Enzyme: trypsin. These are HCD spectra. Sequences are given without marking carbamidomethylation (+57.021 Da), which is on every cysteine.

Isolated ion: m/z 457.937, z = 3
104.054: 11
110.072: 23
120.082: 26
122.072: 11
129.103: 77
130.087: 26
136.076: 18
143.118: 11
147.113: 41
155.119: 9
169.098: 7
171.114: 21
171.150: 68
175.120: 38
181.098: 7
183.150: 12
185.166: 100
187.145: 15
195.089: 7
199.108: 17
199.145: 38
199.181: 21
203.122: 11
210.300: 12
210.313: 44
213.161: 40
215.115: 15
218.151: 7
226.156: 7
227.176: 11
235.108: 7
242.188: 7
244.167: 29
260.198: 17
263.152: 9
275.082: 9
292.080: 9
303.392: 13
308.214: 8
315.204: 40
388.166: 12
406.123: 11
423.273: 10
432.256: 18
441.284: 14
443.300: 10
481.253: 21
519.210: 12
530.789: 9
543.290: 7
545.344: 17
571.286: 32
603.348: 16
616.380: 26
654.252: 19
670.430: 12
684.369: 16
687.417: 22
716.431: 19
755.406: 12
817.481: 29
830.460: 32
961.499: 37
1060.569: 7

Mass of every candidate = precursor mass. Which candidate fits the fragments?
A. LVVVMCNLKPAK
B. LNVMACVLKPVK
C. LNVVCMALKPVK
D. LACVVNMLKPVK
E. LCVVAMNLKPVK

Answer A: LVVVMCNLKPAK. Looking at matched b and y ions, we get 11 for A, 1 for B, 1 for C, 2 for D and 2 for E.

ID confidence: 0.99
What each peak is: 147.113 y1 | 218.151 y2 | 315.204 y3 | 443.300 y4 | 670.430 y6 | 830.460 y7 | 961.499 y8 | 481.253 y8²⁺ | 1060.569 y9 | 530.789 y9²⁺ | 213.161 b2 | 129.103 y1-H2O | 130.087 y1-NH3 | 185.166 a2 | 388.166 internal-CNL | 406.123 internal-MCN | 519.210 internal-MCNL | 104.054 M immonium